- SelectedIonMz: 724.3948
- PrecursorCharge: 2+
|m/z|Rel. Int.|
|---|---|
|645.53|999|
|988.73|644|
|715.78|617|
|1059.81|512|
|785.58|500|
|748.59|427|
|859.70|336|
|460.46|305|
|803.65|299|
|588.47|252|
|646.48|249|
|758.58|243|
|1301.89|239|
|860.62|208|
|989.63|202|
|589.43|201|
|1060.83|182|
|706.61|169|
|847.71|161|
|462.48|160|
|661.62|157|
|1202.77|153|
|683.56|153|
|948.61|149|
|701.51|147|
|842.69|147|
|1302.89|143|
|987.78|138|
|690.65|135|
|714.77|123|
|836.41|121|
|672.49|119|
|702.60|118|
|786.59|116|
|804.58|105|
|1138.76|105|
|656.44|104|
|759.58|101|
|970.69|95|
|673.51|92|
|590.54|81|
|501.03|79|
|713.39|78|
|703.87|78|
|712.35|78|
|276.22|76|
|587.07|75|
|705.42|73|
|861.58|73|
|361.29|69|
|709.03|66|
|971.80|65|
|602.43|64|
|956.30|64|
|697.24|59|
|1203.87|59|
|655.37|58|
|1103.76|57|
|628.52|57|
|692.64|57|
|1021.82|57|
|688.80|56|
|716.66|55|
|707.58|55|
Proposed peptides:
1) GFAIAETIGQDVVK [99%]
PTMs: none
Chemical formula: C65H106N16O21
Calculated monoisotopic mass: 1446.7718 Da
Mass error: +2.2 ppm
Cleavages seen: 10 of 13
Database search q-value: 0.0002
Stretches of unproven order: G1-A3, Q10-D11
Interpreted peaks: 276.22: b3; 361.29: a4; 460.46: y4 or b5; 587.07: y11^2; 588.47: y5; 628.52: y6-NH3; 645.53: y6; 646.48: y6 13C; 672.49: b7-H2O; 690.65: b7; 715.78: precursor-H2O^2; 758.58: y7; 759.58: y7 13C; 785.58: b8-H2O; 786.59: b8-H2O 13C; 803.65: b8; 804.58: b8 13C; 842.69: y8-NH3 or b9-H2O; 859.70: y8; 970.69: b10-H2O or y9-H2O; 988.73: y9; 989.63: y9 13C; 1059.81: y10; 1060.83: y10 13C; 1103.76: b11; 1202.77: b12; 1203.87: b12 13C; 1301.89: b13; 1302.89: b13 13C

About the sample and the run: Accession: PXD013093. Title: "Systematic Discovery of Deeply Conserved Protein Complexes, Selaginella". The biological material was derived from Selaginella moellendorffii. Sample details: run type: fraction series; material: green tissue; extract: native protein extract, size exclusion chromatography; fraction: SEC fraction 06. Protein cleavage by trypsin. Recorded on Orbitrap Fusion Lumos. Fragment masses are of low resolution, good to about 0.5 m/z.